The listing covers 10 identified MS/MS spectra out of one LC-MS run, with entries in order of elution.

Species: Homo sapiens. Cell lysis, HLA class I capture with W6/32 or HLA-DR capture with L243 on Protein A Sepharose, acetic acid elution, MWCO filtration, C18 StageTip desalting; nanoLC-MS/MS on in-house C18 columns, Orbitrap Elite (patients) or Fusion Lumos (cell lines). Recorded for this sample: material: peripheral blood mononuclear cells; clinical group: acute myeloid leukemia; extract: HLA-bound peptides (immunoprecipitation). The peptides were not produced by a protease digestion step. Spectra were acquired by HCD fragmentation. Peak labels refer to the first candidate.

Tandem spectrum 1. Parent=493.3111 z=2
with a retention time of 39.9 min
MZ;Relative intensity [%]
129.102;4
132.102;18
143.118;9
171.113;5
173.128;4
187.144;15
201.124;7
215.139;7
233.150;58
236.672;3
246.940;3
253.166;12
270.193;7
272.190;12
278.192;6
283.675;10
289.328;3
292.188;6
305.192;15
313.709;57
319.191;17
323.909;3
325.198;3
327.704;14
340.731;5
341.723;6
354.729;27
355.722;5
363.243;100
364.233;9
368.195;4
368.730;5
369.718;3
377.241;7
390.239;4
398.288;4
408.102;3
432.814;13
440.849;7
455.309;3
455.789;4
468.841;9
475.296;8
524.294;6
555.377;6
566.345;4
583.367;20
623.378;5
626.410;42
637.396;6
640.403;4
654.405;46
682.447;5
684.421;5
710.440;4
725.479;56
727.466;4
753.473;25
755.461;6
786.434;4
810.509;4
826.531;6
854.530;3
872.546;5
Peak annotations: 132.102 [y1 +L], 233.150 [y2 +T], 270.193 [b2 +IR], 398.288 [b3 +K], 455.309 [b4 +G], 583.367 [b5 +Q], 292.188 [b5^2+], 654.405 [b6 +A], 327.704 [b6^2+], 753.473 [b7 +V], 377.241 [b7^2+], 854.530 [b8 +T], 215.139 [y2-18], 253.166 [b2-17], 566.345 [b5-17], 283.675 [b5-17^2+], 319.191 [b6-17^2+], 368.730 [b7-17^2+], 555.377 [a5], 626.410 [a6], 725.479 [a7], 826.531 [a8]
Best hit: IRKGQAVTL
Estimated confidence: 0.99
Competing matches: none

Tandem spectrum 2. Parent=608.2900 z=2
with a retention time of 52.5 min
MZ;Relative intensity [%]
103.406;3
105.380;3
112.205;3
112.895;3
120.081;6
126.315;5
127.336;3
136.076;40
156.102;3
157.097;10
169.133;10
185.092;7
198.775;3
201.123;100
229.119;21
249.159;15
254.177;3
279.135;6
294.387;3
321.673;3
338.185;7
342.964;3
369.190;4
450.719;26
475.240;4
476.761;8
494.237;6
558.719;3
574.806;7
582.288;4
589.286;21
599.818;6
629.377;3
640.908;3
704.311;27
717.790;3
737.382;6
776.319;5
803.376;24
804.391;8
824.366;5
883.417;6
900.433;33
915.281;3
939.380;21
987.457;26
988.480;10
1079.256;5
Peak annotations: 338.185 [y2 +RY], 475.240 [y3 +H], 589.286 [y4 +N], 704.311 [y5 +D], 803.376 [y6 +V], 900.433 [y7 +P], 450.719 [y7^2+], 987.457 [y8 +S], 494.237 [y8^2+], 229.119 [b2 +DI], 883.417 [y7-17], 201.123 [a2], 157.097 [int SP-28], 185.092 [int SP], 136.076 [imm Y]
Best hit: DISPVDNHRY
Estimated confidence: 0.99
Competing matches: none

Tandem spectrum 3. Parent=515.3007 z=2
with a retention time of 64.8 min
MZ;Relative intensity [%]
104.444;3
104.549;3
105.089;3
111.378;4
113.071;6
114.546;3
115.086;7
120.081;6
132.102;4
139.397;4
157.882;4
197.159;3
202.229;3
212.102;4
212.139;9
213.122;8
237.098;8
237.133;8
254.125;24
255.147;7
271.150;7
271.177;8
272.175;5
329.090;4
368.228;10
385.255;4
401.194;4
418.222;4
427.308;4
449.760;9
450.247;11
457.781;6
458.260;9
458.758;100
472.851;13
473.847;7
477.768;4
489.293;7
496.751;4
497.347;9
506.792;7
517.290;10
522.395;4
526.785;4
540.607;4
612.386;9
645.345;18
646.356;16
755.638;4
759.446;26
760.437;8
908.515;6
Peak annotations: 132.102 [y1 +L], 385.255 [y3 +PR], 612.386 [y5 +VQ], 759.446 [y6 +F], 271.150 [b2 +NR], 418.222 [b3 +F], 517.290 [b4 +V], 645.345 [b5 +Q], 449.760 [b7^2+ +PR], 271.177 [y2-17], 368.228 [y3-17], 254.125 [b2-17], 401.194 [b3-17], 489.293 [a4], 506.792 [parent-17^2+], 120.081 [imm F]
Best hit: NRFVQPRL
Estimated confidence: 0.99
Competing matches: none

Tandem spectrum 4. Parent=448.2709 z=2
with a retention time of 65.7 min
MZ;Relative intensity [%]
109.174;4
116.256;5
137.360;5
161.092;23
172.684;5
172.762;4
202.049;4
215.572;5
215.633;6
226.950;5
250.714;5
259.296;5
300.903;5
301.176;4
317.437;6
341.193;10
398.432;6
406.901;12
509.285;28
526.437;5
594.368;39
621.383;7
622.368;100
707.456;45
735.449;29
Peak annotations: 161.092 [y2 +AA], 341.193 [b3 +(ac)-ARA], 509.285 [b5 +AP], 622.368 [b6 +L], 735.449 [b7 +L], 594.368 [a6], 707.456 [a7]
Best hit: (ac)-ARAAPLLAA
Estimated confidence: 0.95
Competing matches: none

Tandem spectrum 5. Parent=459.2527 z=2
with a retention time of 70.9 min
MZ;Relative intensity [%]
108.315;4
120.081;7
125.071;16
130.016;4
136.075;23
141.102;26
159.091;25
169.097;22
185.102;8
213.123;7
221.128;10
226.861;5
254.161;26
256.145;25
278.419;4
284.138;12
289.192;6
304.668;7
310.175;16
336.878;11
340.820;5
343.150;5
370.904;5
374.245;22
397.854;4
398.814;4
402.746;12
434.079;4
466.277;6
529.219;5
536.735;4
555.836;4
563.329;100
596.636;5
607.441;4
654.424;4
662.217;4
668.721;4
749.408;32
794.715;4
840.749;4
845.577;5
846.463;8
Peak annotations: 213.123 [y2 +PP], 310.175 [y3 +P], 466.277 [y4 +R], 563.329 [y5 +P], 749.408 [y6 +W], 846.463 [y7 +P], 169.097 [b2 +AP], 304.668 [b5^2+ +WPR], 141.102 [a2], 254.161 [int PR], 256.145 [int PW-28], 284.138 [int PW], 159.091 [imm W]
Best hit: APWPRPPP
Estimated confidence: 0.99
Competing matches: none

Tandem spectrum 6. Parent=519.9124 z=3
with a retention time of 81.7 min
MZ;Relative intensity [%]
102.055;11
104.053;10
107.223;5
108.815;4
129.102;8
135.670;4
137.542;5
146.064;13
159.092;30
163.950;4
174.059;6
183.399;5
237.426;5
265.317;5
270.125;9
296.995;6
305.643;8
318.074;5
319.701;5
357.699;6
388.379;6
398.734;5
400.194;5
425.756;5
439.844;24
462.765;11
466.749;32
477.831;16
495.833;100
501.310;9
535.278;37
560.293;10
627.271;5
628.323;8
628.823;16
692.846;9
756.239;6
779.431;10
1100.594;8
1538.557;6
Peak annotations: 319.701 [y5^2+], 398.734 [y7^2+ +SA], 535.278 [y10^2+ +GSE], 628.323 [y11^2+ +W], 692.846 [y12^2+ +E], 174.059 [b1 +(ac)-M], 779.431 [y7-17], 146.064 [a1], 102.055 [imm E], 104.053 [imm M], 159.092 [imm W]
Best hit: (ac)-MEWGSESAAVRRH
Estimated confidence: 0.90
Competing matches: none

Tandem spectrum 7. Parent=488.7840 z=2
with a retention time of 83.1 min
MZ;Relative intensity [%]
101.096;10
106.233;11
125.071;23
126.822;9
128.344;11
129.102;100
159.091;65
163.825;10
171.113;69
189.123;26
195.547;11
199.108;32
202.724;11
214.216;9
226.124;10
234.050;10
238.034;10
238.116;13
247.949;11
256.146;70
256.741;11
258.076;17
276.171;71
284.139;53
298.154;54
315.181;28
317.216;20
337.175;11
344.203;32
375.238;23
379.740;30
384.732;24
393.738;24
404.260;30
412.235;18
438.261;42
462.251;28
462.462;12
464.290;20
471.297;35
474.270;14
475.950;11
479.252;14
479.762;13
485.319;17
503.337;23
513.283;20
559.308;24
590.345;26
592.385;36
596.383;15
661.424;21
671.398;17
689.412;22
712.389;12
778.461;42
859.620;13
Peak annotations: 189.123 [y2 +VA], 317.216 [y3 +K], 464.290 [y4 +F], 592.385 [y5 +K], 778.461 [y6 +W], 438.261 [y7^2+ +P], 199.108 [b2 +TP], 513.283 [b4 +WK], 171.113 [a2], 375.238 [int FKV], 412.235 [int PWK], 462.251 [int WKF], 503.337 [int KFKV], 590.345 [int WKFK], 159.091 [imm W]
Best hit: TPWKFKVA
Estimated confidence: 0.99
Competing matches: none

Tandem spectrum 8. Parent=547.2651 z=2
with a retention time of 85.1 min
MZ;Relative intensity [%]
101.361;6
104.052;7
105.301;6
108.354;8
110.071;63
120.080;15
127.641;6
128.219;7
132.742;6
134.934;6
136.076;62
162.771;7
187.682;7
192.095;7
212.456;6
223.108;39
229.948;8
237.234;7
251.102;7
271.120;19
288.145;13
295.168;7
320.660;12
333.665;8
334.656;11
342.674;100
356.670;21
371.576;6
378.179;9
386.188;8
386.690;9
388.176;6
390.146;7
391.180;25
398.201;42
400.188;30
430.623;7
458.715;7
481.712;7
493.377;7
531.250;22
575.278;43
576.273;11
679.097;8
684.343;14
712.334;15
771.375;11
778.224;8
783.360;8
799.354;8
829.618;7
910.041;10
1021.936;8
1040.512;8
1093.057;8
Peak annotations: 295.168 [y2 +YL], 288.145 [b2 +MR], 575.278 [b4 +WT], 712.334 [b5 +H], 356.670 [b5^2+], 799.354 [b6 +S], 400.188 [b6^2+], 481.712 [b7^2+ +Y], 271.120 [b2-17], 391.180 [b6-18^2+], 771.375 [a6], 104.052 [imm M], 110.071 [imm H], 136.076 [imm Y]
Best hit: MRWTHSYL
Estimated confidence: 0.90
Competing matches: none

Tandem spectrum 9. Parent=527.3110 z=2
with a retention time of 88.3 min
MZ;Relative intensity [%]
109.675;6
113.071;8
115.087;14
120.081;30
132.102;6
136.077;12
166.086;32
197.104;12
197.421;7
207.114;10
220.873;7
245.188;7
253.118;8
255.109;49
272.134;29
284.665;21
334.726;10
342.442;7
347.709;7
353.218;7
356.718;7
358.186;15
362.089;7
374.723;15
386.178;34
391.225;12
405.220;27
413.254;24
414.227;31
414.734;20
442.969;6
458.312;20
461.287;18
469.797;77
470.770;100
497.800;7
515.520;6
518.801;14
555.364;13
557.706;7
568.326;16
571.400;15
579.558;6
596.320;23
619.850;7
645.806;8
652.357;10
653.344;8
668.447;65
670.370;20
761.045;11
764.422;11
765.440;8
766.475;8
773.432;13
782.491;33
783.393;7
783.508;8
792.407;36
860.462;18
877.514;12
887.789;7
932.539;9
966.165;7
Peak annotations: 132.102 [y1 +L], 245.188 [y2 +I], 458.312 [y4 +GR], 571.400 [y5 +I], 668.447 [y6 +P], 334.726 [y6^2+], 782.491 [y7 +N], 469.797 [y8^2+ +R], 272.134 [b2 +DR], 386.178 [b3 +N], 596.320 [b5 +PI], 653.344 [b6 +G], 405.220 [b7^2+ +R], 461.287 [y8-17^2+], 255.109 [b2-17], 792.407 [b7-17], 358.186 [a3], 518.801 [parent-17^2+]
Best hit: DRNPIGRIL
Estimated confidence: 0.99
Competing matches: none

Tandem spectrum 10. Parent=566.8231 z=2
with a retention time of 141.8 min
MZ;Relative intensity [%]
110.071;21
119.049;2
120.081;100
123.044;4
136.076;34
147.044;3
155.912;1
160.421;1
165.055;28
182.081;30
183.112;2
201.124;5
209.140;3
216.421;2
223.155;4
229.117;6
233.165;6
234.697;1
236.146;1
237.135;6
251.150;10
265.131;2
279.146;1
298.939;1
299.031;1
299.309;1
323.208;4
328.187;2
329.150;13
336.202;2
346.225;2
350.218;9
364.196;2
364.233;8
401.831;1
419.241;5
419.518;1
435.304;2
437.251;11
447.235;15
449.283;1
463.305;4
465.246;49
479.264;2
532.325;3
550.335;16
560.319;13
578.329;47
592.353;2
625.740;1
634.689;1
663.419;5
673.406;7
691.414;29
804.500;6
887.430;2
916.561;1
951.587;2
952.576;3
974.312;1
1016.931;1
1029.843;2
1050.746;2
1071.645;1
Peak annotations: 182.081 [y1 +Y], 329.150 [y2 +F], 229.117 [b2 +EV], 328.187 [b3 +V], 465.246 [b4 +H], 578.329 [b5 +L], 691.414 [b6 +I], 804.500 [b7 +L], 447.235 [b4-18], 560.319 [b5-18], 673.406 [b6-18], 201.124 [a2], 437.251 [a4], 550.335 [a5], 663.419 [a6], 209.140 [int VH-28], 223.155 [int HL-28], 237.135 [int VH], 251.150 [int HL], 336.202 [int VVH], 350.218 [int VHL], 364.233 [int HLI], 463.305 [int VHLI], 110.071 [imm H], 120.081 [imm F], 136.076 [imm Y]
Best hit: EVVHLILFY
Estimated confidence: 0.99
Competing matches: none